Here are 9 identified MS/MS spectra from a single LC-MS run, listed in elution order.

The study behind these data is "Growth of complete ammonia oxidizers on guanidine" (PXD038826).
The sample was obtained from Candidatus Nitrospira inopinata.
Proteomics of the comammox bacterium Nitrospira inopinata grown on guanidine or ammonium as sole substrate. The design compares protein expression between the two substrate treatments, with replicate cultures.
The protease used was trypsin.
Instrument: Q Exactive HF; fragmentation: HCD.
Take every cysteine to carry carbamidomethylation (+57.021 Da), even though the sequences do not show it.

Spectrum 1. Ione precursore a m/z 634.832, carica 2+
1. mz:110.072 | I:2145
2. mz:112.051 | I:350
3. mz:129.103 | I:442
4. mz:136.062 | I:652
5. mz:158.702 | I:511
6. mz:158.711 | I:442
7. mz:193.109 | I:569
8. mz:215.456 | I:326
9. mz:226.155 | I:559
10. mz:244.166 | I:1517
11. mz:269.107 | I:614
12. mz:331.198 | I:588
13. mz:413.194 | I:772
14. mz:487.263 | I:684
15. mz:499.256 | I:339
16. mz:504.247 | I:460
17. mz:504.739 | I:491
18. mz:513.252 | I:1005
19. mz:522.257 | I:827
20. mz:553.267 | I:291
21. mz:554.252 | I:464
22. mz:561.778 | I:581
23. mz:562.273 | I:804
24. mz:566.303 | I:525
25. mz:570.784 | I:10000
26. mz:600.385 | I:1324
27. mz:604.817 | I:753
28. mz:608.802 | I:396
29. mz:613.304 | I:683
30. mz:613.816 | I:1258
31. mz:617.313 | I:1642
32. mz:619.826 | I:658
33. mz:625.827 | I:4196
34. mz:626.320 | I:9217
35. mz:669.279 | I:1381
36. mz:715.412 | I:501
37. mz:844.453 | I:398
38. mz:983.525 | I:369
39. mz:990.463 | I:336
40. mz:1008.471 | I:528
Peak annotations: y2 (244.166), y3 (331.198), y5 (600.385), y6 (715.412), y7 (844.453), y9 2+ (566.303), b2 (269.107), b4 (554.252), b5 (669.279), b6 2+ (413.194), b8 2+ (513.252), b9 2+ (561.778), y1-H2O (129.103), y2-H2O (226.155), y8-NH3 (983.525), b8-NH3 (1008.471), b8-H2O 2+ (504.247), b8-NH3 2+ (504.739), b9-NH3 2+ (553.267), parent-H2O 2+ (625.827), parent-NH3 2+ (626.320), imm H (110.072)
Call: HMREDRLSPK (confidence 0.99)

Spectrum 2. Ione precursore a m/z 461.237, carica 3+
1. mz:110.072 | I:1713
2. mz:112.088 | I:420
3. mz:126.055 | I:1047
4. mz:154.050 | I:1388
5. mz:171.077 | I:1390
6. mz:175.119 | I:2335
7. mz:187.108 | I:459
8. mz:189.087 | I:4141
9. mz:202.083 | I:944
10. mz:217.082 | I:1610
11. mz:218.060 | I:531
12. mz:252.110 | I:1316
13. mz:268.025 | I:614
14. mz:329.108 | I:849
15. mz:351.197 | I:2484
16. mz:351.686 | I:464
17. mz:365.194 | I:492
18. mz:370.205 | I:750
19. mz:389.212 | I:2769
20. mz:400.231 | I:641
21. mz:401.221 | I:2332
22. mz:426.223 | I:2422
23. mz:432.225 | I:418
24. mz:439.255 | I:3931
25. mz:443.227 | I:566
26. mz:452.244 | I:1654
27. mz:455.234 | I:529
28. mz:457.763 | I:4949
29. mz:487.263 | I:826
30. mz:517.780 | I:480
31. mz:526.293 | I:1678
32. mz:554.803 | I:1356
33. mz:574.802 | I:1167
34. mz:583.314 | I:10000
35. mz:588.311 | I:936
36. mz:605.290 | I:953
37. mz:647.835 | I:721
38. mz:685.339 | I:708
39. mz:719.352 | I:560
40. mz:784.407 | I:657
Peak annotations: y1 (175.119), y6 2+ (351.686), y7 2+ (401.221), y8 2+ (457.763), y9 2+ (526.293), y10 2+ (554.803), y10 3+ (370.205), y11 2+ (583.314), y11 3+ (389.212), y12 2+ (647.835), y12 3+ (432.225), b2 (217.082), y6-NH3 (685.339), y7-NH3 (784.407), y9-NH3 2+ (517.780), y11-NH3 2+ (574.802), a2 (189.087), parent-H2O 3+ (455.234), int GGH (252.110), int GGHL (365.194), imm H (110.072), imm R-NH3 (112.088)
Call: SEGGHLVNARGER (confidence 0.99)

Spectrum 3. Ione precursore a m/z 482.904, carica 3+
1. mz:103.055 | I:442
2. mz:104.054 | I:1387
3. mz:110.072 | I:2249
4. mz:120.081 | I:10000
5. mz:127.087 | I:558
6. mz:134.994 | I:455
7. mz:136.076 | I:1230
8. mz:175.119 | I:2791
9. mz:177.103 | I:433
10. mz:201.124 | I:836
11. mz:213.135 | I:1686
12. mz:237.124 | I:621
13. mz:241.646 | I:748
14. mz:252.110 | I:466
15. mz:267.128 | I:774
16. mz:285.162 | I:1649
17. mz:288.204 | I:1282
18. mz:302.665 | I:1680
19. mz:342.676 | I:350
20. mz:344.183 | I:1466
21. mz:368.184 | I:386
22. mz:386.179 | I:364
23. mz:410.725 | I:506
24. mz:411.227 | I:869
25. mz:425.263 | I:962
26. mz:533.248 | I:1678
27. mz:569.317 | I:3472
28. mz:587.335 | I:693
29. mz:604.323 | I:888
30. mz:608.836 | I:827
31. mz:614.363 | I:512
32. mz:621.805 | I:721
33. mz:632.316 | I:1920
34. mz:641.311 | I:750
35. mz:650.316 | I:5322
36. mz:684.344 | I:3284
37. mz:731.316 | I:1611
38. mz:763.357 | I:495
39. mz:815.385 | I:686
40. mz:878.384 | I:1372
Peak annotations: y1 (175.119), y2 (288.204), y3 (425.263), y3 2+ (213.135), y4 2+ (241.646), y5 (569.317), y5 2+ (285.162), y6 (684.344), y6 2+ (342.676), y7 (815.385), y11 2+ (621.805), y12 2+ (650.316), b5 (533.248), b5 2+ (267.128), b6 (632.316), b7 (763.357), b8 (878.384), y12-H2O 2+ (641.311), a2 (177.103), a6 (604.323), int GGRD (386.179), imm M (104.054), imm H (110.072), imm F (120.081)
Call: FGGRDVMDSGHLR (confidence 0.99)

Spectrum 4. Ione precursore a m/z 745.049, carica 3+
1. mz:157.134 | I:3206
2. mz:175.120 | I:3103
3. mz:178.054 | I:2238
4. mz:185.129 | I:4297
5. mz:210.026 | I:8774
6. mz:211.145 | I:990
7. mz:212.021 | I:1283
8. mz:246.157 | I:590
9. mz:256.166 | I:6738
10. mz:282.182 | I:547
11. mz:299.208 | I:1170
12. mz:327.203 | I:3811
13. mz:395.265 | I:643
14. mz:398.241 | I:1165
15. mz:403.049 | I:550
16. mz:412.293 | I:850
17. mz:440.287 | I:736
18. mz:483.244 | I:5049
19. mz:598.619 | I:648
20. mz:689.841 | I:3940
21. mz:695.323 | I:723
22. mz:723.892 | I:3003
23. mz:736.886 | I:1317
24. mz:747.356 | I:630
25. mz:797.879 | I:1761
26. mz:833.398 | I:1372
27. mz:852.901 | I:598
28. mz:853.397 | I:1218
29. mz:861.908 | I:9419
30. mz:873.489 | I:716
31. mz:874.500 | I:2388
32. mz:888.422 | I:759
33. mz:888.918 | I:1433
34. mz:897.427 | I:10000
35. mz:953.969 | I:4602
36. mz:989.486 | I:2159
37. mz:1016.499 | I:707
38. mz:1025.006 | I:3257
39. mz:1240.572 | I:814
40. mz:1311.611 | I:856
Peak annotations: y1 (175.120), y5 (483.244), y7 (695.323), y12 2+ (689.841), y13 2+ (747.356), y14 2+ (797.879), y15 2+ (833.398), y16 2+ (861.908), y17 2+ (897.427), y18 2+ (953.969), y19 2+ (989.486), y20 2+ (1025.006), b2 (185.129), b3 (256.166), b4 (327.203), b5 (440.287), y16-H2O 2+ (852.901), y16-NH3 2+ (853.397), y17-H2O 2+ (888.422), y17-NH3 2+ (888.918), y20-NH3 2+ (1016.499), a2 (157.134), a4 (299.208), a5 (412.293)
Call: ALAALAGATDNLHRYPDGGGHR (confidence 0.99)

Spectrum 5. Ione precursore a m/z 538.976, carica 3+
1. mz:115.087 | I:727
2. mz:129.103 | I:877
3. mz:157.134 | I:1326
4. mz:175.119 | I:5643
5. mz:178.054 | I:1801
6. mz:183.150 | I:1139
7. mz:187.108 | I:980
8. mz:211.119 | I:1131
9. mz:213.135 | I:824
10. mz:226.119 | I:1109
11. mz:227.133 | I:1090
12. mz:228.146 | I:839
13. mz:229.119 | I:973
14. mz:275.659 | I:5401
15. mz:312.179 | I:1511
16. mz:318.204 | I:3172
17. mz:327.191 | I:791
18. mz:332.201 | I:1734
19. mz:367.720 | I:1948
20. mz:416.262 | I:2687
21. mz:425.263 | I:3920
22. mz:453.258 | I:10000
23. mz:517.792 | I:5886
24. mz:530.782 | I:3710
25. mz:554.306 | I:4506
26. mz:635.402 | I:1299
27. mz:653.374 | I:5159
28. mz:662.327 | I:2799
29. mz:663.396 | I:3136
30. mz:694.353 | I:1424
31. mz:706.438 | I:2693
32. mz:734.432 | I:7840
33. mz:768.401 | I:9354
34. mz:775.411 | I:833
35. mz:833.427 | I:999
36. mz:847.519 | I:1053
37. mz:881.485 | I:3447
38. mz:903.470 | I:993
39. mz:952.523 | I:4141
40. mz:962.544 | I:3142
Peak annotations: y1 (175.119), y2 (312.179), y3 (425.263), y3 2+ (213.135), y4 (554.306), y5 (653.374), y5 2+ (327.191), y6 (768.401), y7 (881.485), y8 (952.523), b2 (228.146), b4 (453.258), b4 2+ (227.133), b5 2+ (275.659), b6 (663.396), b6 2+ (332.201), b7 (734.432), b7 2+ (367.720), b8 (847.519), b9 (962.544), b2-NH3 (211.119), a6 (635.402), a7 (706.438), int PQ (226.119), int ID (229.119)
Call: ARPQPLAIDVELHR (confidence 0.99)

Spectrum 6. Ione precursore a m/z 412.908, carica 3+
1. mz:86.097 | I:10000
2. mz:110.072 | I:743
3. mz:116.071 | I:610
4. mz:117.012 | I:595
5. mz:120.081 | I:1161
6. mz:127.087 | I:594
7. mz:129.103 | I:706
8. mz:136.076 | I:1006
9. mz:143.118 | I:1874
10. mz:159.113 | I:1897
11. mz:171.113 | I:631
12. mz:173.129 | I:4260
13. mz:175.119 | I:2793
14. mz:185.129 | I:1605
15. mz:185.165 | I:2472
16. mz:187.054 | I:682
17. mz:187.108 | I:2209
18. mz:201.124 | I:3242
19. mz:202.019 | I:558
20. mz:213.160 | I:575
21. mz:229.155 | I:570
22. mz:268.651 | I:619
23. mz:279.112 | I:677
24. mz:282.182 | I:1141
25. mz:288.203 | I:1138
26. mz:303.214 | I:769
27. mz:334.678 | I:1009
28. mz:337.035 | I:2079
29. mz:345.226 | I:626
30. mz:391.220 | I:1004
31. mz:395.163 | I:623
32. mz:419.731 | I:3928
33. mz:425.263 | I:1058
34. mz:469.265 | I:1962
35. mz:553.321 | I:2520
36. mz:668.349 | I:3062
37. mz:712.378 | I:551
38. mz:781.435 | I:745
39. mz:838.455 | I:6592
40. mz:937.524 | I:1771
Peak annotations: y1 (175.119), y2 (288.203), y3 (425.263), y4 (553.321), y5 (668.349), y5 2+ (334.678), y6 (781.435), y6 2+ (391.220), y7 (838.455), y7 2+ (419.731), y8 (937.524), y8 2+ (469.265), b2 (187.108), y4-NH3 2+ (268.651), b3-H2O (282.182), a2 (159.113), int GL-CO (143.118), int GL (171.113), int SL-CO (173.129), int LV-CO (185.165), int SL (201.124), int LV (213.160), imm L/I (86.097), imm H (110.072)
Call: VSLVGLDQHLR (confidence 0.99)

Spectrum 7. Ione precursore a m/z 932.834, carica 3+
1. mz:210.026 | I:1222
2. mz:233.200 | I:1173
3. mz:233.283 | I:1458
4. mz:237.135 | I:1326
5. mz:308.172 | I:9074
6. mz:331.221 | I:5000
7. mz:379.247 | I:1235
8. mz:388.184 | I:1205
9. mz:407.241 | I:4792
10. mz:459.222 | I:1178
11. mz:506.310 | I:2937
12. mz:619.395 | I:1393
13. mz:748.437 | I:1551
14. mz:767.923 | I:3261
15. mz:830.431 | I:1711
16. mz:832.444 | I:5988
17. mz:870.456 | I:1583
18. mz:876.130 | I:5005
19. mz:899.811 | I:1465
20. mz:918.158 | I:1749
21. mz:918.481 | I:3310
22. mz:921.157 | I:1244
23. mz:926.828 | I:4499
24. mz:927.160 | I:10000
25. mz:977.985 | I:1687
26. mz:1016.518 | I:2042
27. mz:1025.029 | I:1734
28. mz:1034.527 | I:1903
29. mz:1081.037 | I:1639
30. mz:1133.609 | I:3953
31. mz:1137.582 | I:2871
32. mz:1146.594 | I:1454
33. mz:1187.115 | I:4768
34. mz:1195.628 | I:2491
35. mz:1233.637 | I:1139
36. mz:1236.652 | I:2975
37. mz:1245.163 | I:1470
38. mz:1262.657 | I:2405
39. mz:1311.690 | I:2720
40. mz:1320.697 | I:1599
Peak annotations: y2 (331.221), y14 2+ (767.923), y15 2+ (832.444), y19 2+ (1025.029), y22 2+ (1195.628), y23 2+ (1245.163), y24 3+ (876.130), y25 3+ (899.811), b3 (308.172), b4 (407.241), b5 (506.310), b6 (619.395), b7 (748.437), b11 (1133.609), b12 (1262.657), b19 2+ (977.985), b20 2+ (1034.527), b24 2+ (1233.637), b25 2+ (1311.690), y19-NH3 2+ (1016.518), y20-NH3 2+ (1081.037), y21-NH3 2+ (1137.582), y22-NH3 2+ (1187.115), y23-NH3 2+ (1236.652), b17-H2O 2+ (830.431), a4 (379.247), parent-H2O 3+ (926.828), parent-NH3 3+ (927.160), int HV (237.135)
Call: VAHVVLEGRGDEVGTSAYNLVLGERR (confidence 0.90)

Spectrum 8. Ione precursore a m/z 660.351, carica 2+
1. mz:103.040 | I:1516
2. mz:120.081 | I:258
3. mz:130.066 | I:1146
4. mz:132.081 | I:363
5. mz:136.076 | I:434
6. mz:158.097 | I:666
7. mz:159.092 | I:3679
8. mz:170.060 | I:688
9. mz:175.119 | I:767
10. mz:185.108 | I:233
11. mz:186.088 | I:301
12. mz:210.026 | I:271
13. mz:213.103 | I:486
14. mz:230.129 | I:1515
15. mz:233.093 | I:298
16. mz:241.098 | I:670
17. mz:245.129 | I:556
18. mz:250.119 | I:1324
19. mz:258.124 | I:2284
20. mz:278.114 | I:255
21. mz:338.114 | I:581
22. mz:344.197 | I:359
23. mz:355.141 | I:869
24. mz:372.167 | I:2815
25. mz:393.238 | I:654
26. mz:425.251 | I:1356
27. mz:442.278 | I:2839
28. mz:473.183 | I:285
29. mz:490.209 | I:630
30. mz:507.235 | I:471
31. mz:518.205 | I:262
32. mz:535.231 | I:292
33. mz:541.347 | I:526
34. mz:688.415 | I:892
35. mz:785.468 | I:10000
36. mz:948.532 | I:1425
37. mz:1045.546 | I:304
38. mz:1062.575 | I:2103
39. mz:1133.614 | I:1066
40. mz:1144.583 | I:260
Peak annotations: y1 (175.119), y4 (442.278), y5 (541.347), y6 (688.415), y7 (785.468), y7 2+ (393.238), y8 (948.532), y9 (1062.575), y10 (1133.614), b2 (258.124), b3 (372.167), b4 (535.231), y4-NH3 (425.251), y9-NH3 (1045.546), b3-NH3 (355.141), b4-NH3 (518.205), a2 (230.129), a4 (507.235), int AN (186.088), int PF (245.129), int NY-CO (250.119), int NY (278.114), int PFV (344.197), imm F (120.081), imm Y (136.076), imm W (159.092)
Call: WANYPFVPGIR (confidence 0.99)

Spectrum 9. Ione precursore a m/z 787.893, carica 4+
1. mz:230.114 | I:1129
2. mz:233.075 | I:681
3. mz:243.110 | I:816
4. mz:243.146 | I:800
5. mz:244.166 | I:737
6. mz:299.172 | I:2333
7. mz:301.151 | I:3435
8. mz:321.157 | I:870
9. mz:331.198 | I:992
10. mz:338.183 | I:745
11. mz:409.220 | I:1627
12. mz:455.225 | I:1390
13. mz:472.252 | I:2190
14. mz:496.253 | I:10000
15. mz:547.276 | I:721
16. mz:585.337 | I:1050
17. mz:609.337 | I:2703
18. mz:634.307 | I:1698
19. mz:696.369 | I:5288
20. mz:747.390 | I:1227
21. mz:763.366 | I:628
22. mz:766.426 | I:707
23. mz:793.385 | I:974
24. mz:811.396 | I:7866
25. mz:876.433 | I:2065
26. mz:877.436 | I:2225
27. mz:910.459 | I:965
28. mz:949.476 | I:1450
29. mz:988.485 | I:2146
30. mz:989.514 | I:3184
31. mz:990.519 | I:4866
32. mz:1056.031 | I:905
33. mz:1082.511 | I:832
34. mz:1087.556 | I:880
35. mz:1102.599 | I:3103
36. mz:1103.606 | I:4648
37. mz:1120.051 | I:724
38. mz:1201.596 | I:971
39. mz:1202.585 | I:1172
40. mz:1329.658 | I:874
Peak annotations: y2 (338.183), y3 (409.220), y4 (496.253), y5 (609.337), y6 (696.369), y7 (811.396), y8 (910.459), y10 (1082.511), y17 2+ (949.476), y19 2+ (1056.031), b3 (299.172), b7 (763.366), b20 2+ (1120.051), y2-NH3 (321.157), y7-H2O (793.385), int QN (243.110)
Call: IGQFTDTFQNVNFRIDGLGDVDSISAYR (confidence 0.90)